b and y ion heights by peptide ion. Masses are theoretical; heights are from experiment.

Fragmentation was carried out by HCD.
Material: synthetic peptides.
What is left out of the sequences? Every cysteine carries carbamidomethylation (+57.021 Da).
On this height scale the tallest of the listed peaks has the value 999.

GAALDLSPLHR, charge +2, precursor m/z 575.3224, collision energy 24
-----
peak 129.066 / 80 b2+
peak 175.119 / 130 y1+
peak 200.103 / 589 b3+
peak 312.178 / 70 y2+
peak 313.187 / 220 b4+
peak 361.719 / 40 y6++
peak 419.233 / 130 y7++
peak 425.262 / 20 y3+
peak 428.214 / 290 b5+
peak 475.775 / 430 y8++
peak 511.293 / 480 y9++
peak 522.315 / 649 y4+
peak 541.298 / 190 b6+
peak 546.812 / 40 y10++
peak 609.347 / 849 y5+
peak 628.330 / 130 b7+
peak 722.431 / 519 y6+
peak 837.458 / 999 y7+
peak 838.467 / 350 b9+
peak 950.542 / 180 y8+
peak 975.526 / 80 b10+
peak 1021.579 / 50 y9+
-----

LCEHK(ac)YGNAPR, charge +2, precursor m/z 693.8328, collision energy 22
-----
peak 272.172 / 509 y2+
peak 274.122 / 390 b2+
peak 343.209 / 180 y3+
peak 403.165 / 160 b3+
peak 492.754 / 759 y8++
peak 514.273 / 500 y5+
peak 540.224 / 410 b4+
peak 557.275 / 709 y9++
peak 637.291 / 859 y10++
peak 677.337 / 999 y6+
peak 710.329 / 929 b5+
peak 847.442 / 649 y7+
peak 873.392 / 719 b6+
peak 984.501 / 519 y8+
peak 1113.544 / 450 y9+
peak 1115.494 / 430 b9+
-----

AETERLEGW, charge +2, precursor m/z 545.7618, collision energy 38
-----
peak 201.087 / 320 b2+
peak 205.097 / 340 y1+
peak 262.119 / 300 y2+
peak 302.135 / 20 b3+
peak 504.245 / 10 y4+
peak 587.278 / 170 b5+
peak 660.346 / 160 y5+
peak 700.362 / 40 b6+
peak 789.389 / 190 y6+
peak 829.405 / 240 b7+
peak 886.427 / 140 b8+
peak 890.437 / 999 y7+
peak 1019.479 / 70 y8+
-----

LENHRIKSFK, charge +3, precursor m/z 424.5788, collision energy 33
-----
peak 147.113 / 529 y1+
peak 243.134 / 210 b2+
peak 294.181 / 260 y2+
peak 325.672 / 50 b5++
peak 357.177 / 10 b3+
peak 381.213 / 420 y3+
peak 382.214 / 70 b6++
peak 389.750 / 30 y6++
peak 446.262 / 60 b7++
peak 458.280 / 270 y7++
peak 489.778 / 80 b8++
peak 509.308 / 80 y4+
peak 515.301 / 679 y8++
peak 563.312 / 90 b9++
peak 579.823 / 999 y9++
peak 622.392 / 60 y5+
peak 650.337 / 100 b5+
peak 763.421 / 30 b6+
peak 891.516 / 10 b7+
peak 915.552 / 50 y7+
-----

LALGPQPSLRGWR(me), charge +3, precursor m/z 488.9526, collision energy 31
-----
peak 185.128 / 190 b2+
peak 189.135 / 40 y1+
peak 298.213 / 10 b3+
peak 355.234 / 10 b4+
peak 432.235 / 20 y3+
peak 443.256 / 210 y7++
peak 507.286 / 40 y8++
peak 555.812 / 410 y9++
peak 584.323 / 999 y10++
peak 640.865 / 919 y11++
peak 676.383 / 380 y12++
peak 677.398 / 50 b7+
peak 885.505 / 20 y7+
-----

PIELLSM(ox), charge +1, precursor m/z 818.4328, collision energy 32
-----
peak 166.053 / 90 y1+
peak 211.144 / 320 b2+
peak 253.085 / 320 y2+
peak 340.187 / 999 b3+
peak 366.169 / 90 y3+
peak 453.271 / 929 b4+
peak 479.253 / 60 y4+
peak 566.355 / 160 b5+
peak 608.296 / 10 y5+
peak 653.387 / 50 b6+
-----

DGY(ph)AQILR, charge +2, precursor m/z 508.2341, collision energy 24
-----
peak 173.056 / 170 b2+
peak 175.119 / 380 y1+
peak 288.203 / 679 y2+
peak 401.287 / 589 y3+
peak 416.085 / 589 b3+
peak 422.210 / 20 y6++
peak 450.721 / 230 y7++
peak 487.122 / 210 b4+
peak 529.346 / 500 y4+
peak 600.383 / 999 y5+
peak 615.181 / 210 b5+
peak 728.265 / 140 b6+
peak 841.349 / 70 b7+
peak 843.412 / 340 y6+
peak 900.434 / 20 y7+
-----

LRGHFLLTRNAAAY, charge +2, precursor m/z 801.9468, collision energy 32
-----
peak 182.081 / 671 y1+
peak 253.118 / 265 y2+
peak 270.192 / 515 b2+
peak 327.214 / 219 b3+
peak 419.258 / 281 b7++
peak 464.273 / 187 b4+
peak 547.833 / 562 b9++
peak 604.854 / 281 b10++
peak 611.341 / 250 b5+
peak 638.844 / 172 y11++
peak 665.337 / 250 y6+
peak 675.891 / 406 b12++
peak 711.410 / 843 b13++
peak 724.425 / 297 b6+
peak 745.405 / 187 y13++
peak 766.384 / 359 y7+
peak 837.509 / 468 b7+
peak 879.468 / 500 y8+
peak 992.552 / 656 y9+
peak 1139.621 / 500 y10+
peak 1276.680 / 172 y11+
peak 1333.701 / 999 y12+
-----

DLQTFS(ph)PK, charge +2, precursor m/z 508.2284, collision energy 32
-----
peak 147.113 / 430 y1+
peak 229.118 / 559 b2+
peak 244.166 / 999 y2+
peak 357.177 / 70 b3+
peak 411.164 / 380 y3+
peak 458.225 / 50 b4+
peak 558.232 / 140 y4+
peak 659.280 / 759 y5+
peak 787.339 / 100 y6+
-----

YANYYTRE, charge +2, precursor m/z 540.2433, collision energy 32
-----
peak 235.108 / 320 b2+
peak 304.162 / 40 y2+
peak 349.151 / 150 b3+
peak 405.209 / 200 y3+
peak 568.273 / 529 y4+
peak 731.336 / 420 y5+
peak 845.379 / 999 y6+
peak 916.416 / 500 y7+
-----

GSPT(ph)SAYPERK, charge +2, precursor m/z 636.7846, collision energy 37
-----
peak 145.061 / 50 b2+
peak 147.113 / 40 y1+
peak 242.114 / 60 b3+
peak 303.214 / 140 y2+
peak 346.690 / 60 y5++
peak 432.257 / 30 y3+
peak 529.309 / 999 y4+
peak 692.373 / 589 y5+
peak 763.410 / 400 y6+
peak 850.442 / 549 y7+
-----

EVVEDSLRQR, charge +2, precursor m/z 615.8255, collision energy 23
-----
peak 175.119 / 170 y1+
peak 229.118 / 190 b2+
peak 303.178 / 110 y2+
peak 328.187 / 80 b3+
peak 330.201 / 999 y5++
peak 387.714 / 460 y6++
peak 452.236 / 90 y7++
peak 501.770 / 140 y8++
peak 551.304 / 599 y9++
peak 572.256 / 240 b5+
peak 572.363 / 60 y4+
peak 659.395 / 440 y5+
peak 928.473 / 150 b8+
peak 1056.532 / 180 b9+
-----

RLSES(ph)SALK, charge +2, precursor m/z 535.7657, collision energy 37
-----
peak 147.113 / 999 y1+
peak 260.197 / 350 y2+
peak 270.192 / 160 b2+
peak 331.234 / 50 y3+
peak 418.266 / 30 y4+
peak 486.267 / 40 b4+
peak 653.265 / 50 b5+
peak 740.297 / 60 b6+
peak 811.335 / 120 b7+
peak 924.419 / 50 b8+
-----